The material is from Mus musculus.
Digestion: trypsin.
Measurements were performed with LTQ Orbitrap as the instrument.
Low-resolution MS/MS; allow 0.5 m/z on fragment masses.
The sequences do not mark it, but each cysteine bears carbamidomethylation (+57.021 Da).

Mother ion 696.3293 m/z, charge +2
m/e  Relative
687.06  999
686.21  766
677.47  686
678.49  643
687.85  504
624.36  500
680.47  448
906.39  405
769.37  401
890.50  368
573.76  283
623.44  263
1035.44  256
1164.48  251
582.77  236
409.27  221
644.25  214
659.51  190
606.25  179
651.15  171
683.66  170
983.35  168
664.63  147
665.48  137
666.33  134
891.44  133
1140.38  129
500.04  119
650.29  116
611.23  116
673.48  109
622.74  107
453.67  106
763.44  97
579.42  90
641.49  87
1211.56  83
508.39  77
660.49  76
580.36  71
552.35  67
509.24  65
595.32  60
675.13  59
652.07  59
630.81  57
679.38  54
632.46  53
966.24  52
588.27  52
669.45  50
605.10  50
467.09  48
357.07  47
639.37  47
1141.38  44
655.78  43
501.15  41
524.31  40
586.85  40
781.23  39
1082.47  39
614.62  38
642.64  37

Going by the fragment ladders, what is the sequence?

The precursor m/z of 696.3293 at charge 2+ translates to a neutral mass of 1390.644 Da.

y-ion series, C-terminus onward, starting at 19.018 (water plus a proton):
y? 409.27: +390.25 = a gap, left open
y? 524.31: +115.04 = D
y? 611.23: +86.92 = S
y? 769.37: +158.14 = a gap consistent with A + S, or G + T
y? 906.39: +137.02 = H
y? 1035.44: +129.05 = E
y? 1164.48: +129.04 = E
Last y ion to whole peptide (MH+): 227.17 = a gap consistent with A + R, or K/Q + V, or L/I + N

Reading from the N-terminal end, the b series starts at a proton (1.007):
b? 357.07: +356.06 = a gap, left open
b? 781.23: +424.16 = a gap, left open
b? 983.35: +202.12 = a gap consistent with A + M, or D + S, or T + T
b? 1082.47: +99.12 = V
b? 1211.56: +129.09 = E
Remainder from the last b ion to MH+ minus water: 162.08 = a gap, left open

From these steps alone: [227.17 Da]EEH[158.14 Da]SDVE[162.08 Da].

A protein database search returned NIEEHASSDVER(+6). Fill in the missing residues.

227.17 = NI (calculated 227.127)
158.14 = AS (calculated 158.069)
162.08 = R(+6) (calculated 162.121)
Its calculated mass is 1390.642 Da, and the precursor gives 1390.644.

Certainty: 99%
Fragment matches:
357.07	b3
409.27	y3
453.67	y8^2
524.31	y4
573.76	y10-H2O^2
582.77	y10^2
595.32	a5
605.10	b5-H2O
606.25	b5-NH3
611.23	y5
639.37	y11^2
687.06	prec-H2O^2
769.37	y7
781.23	b7
906.39	y8
983.35	b9
1035.44	y9
1082.47	b10
1164.48	y10
1211.56	b11